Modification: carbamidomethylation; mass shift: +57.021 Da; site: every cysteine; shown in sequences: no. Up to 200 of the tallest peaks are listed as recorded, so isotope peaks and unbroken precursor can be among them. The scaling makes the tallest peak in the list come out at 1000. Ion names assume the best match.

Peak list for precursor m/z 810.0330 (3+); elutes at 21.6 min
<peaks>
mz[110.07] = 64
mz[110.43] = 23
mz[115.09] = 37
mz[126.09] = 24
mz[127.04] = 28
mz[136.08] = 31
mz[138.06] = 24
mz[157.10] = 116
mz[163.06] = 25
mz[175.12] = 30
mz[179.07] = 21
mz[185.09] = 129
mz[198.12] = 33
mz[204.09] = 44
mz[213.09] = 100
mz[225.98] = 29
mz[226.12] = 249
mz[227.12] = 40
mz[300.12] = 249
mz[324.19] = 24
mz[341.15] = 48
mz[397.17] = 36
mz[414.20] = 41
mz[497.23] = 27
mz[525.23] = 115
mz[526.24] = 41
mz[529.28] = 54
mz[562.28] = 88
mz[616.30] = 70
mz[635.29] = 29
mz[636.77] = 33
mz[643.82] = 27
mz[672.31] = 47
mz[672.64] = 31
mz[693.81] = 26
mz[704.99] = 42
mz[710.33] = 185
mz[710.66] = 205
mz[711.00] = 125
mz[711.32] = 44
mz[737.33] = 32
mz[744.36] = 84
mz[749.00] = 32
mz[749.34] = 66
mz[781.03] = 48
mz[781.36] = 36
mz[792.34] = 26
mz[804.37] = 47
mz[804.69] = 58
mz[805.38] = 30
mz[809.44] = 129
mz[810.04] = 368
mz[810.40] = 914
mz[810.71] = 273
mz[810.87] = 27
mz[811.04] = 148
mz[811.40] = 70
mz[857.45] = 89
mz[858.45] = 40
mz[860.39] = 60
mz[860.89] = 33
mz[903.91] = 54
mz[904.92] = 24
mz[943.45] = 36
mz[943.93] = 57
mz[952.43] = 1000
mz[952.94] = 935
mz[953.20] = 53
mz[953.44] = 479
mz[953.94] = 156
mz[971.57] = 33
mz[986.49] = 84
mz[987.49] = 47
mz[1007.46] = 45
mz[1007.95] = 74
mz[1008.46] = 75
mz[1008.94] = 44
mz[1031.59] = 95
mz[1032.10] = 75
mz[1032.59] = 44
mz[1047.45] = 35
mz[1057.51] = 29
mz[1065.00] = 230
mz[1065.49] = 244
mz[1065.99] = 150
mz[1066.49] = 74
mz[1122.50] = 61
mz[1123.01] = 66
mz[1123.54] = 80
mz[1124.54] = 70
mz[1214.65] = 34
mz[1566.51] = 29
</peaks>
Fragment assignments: 175.12 [y1 +R], 529.28 [y5], 616.30 [y6 +S], 744.36 [y7 +Q], 857.45 [y8 +I], 986.49 [y9 +E], 1123.54 [y10 +H], 562.28 [y10++], 860.39 [y15++], 903.91 [y16++ +S], 952.43 [y17++ +P], 1065.00 [y19++ +PQ], 710.33 [y19+++], 1122.50 [y20++ +D], 185.09 [b2 +SP], 300.12 [b3 +D], 397.17 [b4 +P], 525.23 [b5 +Q], 635.29 [y11-NH3++], 943.93 [y17-NH3++], 1007.46 [y18-H2O++], 1007.95 [y18-NH3++], 157.10 [a2], 497.23 [a5], 198.12 [int(PQ-CO)], 213.09 [int(PD)], 226.12 [int(PQ)], 341.15 [int(DPQ)], 110.07 [immonium H], 136.08 [immonium Y], 227.12 [int(PQ) isotope], 710.66 [y19+++ isotope], 711.00 [y19+++ 2nd isotope], 858.45 [y8 isotope], 860.89 [y15++ isotope], 952.94 [y17++ isotope], 953.44 [y17++ 2nd isotope], 953.94 [y17++ 3rd isotope], 987.49 [y9 isotope], 1008.46 [y18-NH3++ isotope], 1065.49 [y19++ isotope], 1065.99 [y19++ 2nd isotope], 1066.49 [y19++ 3rd isotope], 1123.01 [y20++ isotope], 1124.54 [y10 isotope]
Potential peptides:
#1 SPDPQPSSSCVYHEIQSPGAER	confident, 99%
Modified residues: only the fixed ones
Elemental formula: C101H154N30O38S
Monoisotopic mass: 2427.0761 Da
Mass error: +0.4 ppm
Matched intensity: 65%
Specificity: one end was not made by the enzyme
Order not shown by the fragments: S1-P2, S8-Y12, P18-E21

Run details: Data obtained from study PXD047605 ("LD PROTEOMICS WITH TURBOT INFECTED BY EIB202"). Material from Scophthalmus maximus was analysed. Sample details: material: liver lipid droplets; time: 48 hours post-injection; treatment: PBS injection (control). Enzymatic digestion was performed using trypsin. The instrument in this experiment was Q Exactive HF; ions were fragmented by HCD.